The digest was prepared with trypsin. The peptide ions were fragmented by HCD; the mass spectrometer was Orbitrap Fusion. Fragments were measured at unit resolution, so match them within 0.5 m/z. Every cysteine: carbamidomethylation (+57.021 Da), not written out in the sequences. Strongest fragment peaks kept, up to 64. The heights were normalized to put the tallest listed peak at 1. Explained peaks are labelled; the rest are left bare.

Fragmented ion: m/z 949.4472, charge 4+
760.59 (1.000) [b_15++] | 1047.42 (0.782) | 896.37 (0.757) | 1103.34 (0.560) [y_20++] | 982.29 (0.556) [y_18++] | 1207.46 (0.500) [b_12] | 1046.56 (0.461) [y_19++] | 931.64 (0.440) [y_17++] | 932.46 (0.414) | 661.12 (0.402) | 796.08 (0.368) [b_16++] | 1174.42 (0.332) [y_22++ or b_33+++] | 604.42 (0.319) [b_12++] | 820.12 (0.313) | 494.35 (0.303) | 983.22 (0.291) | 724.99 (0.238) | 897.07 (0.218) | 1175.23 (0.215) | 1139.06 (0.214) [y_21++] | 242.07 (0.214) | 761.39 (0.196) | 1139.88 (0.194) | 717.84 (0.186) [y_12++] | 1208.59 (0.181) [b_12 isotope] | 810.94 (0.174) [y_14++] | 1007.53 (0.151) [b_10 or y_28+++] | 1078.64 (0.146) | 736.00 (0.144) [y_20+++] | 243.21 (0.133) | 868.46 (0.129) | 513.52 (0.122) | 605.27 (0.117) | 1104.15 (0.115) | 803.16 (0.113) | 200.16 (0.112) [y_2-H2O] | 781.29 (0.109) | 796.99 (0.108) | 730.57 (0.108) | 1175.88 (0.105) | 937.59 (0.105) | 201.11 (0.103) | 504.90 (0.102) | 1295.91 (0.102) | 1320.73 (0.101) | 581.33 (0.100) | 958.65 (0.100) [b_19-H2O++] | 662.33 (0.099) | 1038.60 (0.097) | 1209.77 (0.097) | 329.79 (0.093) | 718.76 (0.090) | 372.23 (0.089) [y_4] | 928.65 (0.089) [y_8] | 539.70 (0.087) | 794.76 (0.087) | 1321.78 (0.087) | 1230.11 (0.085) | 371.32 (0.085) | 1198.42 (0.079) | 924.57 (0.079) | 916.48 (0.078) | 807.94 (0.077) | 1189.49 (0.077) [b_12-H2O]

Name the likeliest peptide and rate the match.
- VGDGACDTACAEIQAALETAGLSVLYDDRDERPGAK - 99%

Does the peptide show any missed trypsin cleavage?
1, after R29.